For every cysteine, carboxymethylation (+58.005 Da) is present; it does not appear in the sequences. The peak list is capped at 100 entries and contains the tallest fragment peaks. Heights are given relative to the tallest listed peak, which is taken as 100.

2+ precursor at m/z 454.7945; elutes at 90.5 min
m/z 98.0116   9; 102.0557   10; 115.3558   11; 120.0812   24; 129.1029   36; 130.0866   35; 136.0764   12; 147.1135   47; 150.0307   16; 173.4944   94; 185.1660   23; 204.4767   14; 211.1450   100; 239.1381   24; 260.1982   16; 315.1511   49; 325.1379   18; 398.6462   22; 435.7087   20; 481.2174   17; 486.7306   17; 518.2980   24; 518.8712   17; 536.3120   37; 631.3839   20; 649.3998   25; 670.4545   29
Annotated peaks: nothing assigned
Rank 1: not identified

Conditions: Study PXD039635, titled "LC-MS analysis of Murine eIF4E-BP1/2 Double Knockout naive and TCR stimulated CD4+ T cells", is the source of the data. The sample originates from Mus musculus. Sample conditions: material: CD4+ T cells. Digestion protease: trypsin. Instrument | Orbitrap Fusion.